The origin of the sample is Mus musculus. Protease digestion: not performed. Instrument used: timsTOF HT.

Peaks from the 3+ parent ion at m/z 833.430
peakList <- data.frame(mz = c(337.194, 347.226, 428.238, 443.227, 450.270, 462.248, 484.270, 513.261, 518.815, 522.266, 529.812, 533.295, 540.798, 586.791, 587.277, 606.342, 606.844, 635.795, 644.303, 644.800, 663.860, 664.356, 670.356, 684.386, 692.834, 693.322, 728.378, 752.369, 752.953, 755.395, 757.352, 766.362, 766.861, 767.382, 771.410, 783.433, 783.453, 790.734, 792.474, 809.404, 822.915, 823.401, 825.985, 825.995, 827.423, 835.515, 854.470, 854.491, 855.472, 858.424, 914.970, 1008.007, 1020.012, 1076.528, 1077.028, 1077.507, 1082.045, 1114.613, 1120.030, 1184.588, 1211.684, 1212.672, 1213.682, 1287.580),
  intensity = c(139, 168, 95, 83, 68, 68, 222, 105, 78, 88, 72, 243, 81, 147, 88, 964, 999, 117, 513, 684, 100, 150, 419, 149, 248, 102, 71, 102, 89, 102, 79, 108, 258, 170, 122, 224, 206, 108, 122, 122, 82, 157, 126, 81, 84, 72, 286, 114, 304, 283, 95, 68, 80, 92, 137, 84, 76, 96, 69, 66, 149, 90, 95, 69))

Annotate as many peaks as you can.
[(347.226, "y3 +SKL"), (462.248, "y4 +D"), (533.295, "y5 +A"), (670.356, "y6 +H"), (783.433, "y7 +I"), (854.470, "y8 +A"), (1114.613, "y10 +FI"), (1211.684, "y11 +P"), (606.342, "y11++"), (663.860, "y12++ +D"), (728.378, "y13++ +E"), (1008.007, "y19++"), (790.734, "y22+++ +AHF"), (337.194, "b3 +KAH"), (484.270, "b4 +F"), (684.386, "b6 +SI"), (771.410, "b7 +S"), (443.227, "b8++ +N"), (522.266, "b10++ +SA"), (586.791, "b11++ +E"), (1287.580, "b12 +D"), (644.303, "b12++"), (692.834, "b13++ +P"), (766.362, "b14++ +F"), (822.915, "b15++ +I"), (858.424, "b16++ +A"), (914.970, "b17++ +I"), (1076.528, "b20++ +HAD"), (1120.030, "b21++ +S"), (755.395, "y14-NH3++"), (513.261, "b10-H2O++"), (635.795, "b12-NH3++"), (757.352, "b14-H2O++"), (827.423, "p-H2O+++"), (606.844, "y11++ 13C"), (644.800, "b12++ 13C"), (664.356, "y12++ 13C"), (855.472, "y8 13C"), (1077.028, "b20++ 13C")]

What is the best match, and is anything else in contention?
KAHFSISNSAEDPFIAIHADSKL
Reliability: near certain